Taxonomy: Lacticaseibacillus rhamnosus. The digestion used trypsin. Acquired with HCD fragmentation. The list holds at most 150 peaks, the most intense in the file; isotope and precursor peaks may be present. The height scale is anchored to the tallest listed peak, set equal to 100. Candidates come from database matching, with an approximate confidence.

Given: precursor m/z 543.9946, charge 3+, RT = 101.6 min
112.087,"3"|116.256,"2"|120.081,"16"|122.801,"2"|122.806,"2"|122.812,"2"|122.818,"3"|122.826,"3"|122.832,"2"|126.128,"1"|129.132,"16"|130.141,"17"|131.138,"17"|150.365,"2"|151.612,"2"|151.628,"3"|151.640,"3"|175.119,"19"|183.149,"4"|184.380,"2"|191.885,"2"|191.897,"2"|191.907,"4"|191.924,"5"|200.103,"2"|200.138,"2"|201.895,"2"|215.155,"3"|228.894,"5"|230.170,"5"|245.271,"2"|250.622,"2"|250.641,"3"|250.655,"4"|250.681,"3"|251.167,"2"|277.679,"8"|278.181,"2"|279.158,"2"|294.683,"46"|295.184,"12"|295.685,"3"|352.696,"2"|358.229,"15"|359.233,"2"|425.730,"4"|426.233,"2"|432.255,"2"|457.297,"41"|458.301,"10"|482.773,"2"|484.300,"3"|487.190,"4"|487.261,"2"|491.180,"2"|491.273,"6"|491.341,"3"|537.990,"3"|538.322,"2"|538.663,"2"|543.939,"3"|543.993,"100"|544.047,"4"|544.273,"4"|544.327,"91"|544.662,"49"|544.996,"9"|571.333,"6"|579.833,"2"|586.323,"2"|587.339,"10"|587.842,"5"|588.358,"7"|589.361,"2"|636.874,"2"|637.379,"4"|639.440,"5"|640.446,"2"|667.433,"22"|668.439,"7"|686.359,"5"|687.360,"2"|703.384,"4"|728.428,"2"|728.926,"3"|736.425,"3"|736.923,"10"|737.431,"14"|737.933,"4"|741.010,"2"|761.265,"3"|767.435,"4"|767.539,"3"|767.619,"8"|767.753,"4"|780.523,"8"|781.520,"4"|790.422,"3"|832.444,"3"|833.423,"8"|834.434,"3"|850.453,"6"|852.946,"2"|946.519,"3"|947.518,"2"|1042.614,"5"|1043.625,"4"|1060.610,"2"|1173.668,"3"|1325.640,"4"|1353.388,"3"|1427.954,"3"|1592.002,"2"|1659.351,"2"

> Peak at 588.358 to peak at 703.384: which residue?
With a residue mass of 115.027, aspartate (D) matches the gap of 115.026.

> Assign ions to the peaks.
175.119 is y1, 251.167 is y4++, 588.358 is y5, 294.683 is y5++, 703.384 is y6, 850.453 is y7, 425.730 is y7++, 1173.668 is y10, 587.339 is y10++, 636.874 is y11++, 358.229 is b1, 457.297 is b2, 667.433 is b4, 780.523 is b5, 1042.614 is b7, 728.428 is b11++, 484.300 is y4-NH3, 571.333 is y5-NH3, 686.359 is y6-NH3, 832.444 is y7-H2O, 833.423 is y7-NH3, 946.519 is y8-NH3, 639.440 is a4, 537.990 is p-H2O+++, 543.993 is p+++, 586.323 is internal-PIIFD, 112.087 is imm(R-NH3), 120.081 is imm(F), 230.170 is cleaved tag, 126.128 is reporter, 129.132 is reporter, 130.141 is reporter, 131.138 is reporter, 295.184 is y5++ M+1, 295.685 is y5++ M+2, 359.233 is b1 M+1, 426.233 is y7++ M+1, 458.301 is b2 M+1, 538.322 is p-H2O+++ M+1, 544.327 is p+++ M+1, 544.662 is p+++ M+2, 544.996 is p+++ M+3, 587.842 is y10++ M+1, 589.361 is y5 M+1, 640.446 is a4 M+1, 668.439 is b4 M+1, 687.360 is y6-NH3 M+1, 728.926 is b11++ M+1, 781.520 is b5 M+1, 947.518 is y8-NH3 M+1, 1043.625 is b7 M+1

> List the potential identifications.
[TMT6plex]-QVPIIFDSGIRR (secure)